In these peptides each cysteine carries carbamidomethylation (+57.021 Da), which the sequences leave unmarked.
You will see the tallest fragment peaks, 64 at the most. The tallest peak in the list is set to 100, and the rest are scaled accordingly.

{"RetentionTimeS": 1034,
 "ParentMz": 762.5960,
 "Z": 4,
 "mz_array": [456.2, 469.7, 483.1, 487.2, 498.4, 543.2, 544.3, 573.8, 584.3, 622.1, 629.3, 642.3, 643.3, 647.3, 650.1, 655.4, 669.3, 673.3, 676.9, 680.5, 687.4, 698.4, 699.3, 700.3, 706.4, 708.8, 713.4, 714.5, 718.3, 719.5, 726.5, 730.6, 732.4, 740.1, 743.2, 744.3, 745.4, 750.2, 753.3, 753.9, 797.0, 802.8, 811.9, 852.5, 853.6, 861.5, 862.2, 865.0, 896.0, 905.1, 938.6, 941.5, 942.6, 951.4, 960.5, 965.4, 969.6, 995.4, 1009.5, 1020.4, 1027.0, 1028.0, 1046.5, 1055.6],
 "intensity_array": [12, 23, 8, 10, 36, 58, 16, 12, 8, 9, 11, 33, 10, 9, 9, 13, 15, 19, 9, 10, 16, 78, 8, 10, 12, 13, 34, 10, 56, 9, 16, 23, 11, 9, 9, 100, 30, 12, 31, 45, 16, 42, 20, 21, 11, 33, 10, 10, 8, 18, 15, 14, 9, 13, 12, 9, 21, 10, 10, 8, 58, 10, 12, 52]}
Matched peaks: [(456.2, "y4"), (543.2, "y5"), (642.3, "y6"), (713.4, "y7"), (995.4, "y10"), (498.4, "y10²⁺"), (951.4, "y19²⁺"), (1009.5, "b10"), (573.8, "b11²⁺"), (861.5, "b17²⁺"), (905.1, "b18²⁺"), (969.6, "b19²⁺"), (1027.0, "b20²⁺"), (469.7, "b9²⁺ or y9²⁺"), (802.8, "b24³⁺ or b16-H2O²⁺"), (811.9, "b16²⁺ or y16-H2O²⁺"), (938.6, "y9 or b9"), (1055.6, "y21²⁺ or b21²⁺"), (544.3, "y5 isotope"), (643.3, "y6 isotope"), (714.5, "y7 isotope")]
Possible sequences:
1. GPASSHCQLAHSSSNTVSEDGPQAVSSGHR - confident
PTMs: only the fixed ones | Elemental formula: C121H191N43O48S | Intensity explained: 41% | Bond coverage: 10 of 29 | Neutral mass: 3046.355 Da | Residues whose order the peaks leave open: G1-A10, S12-V17, G21-Q23, S27-R30

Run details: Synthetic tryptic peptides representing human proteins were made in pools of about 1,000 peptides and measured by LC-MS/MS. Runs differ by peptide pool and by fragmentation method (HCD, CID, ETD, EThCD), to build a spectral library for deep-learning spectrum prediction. Sample details: run type: standard; material: synthetic tryptic peptide pool. Mass spectrometer Orbitrap Fusion ETD, fragmentation CID. Low-resolution MS/MS; allow 0.5 m/z on fragment masses. These are synthetic peptides, not a digest.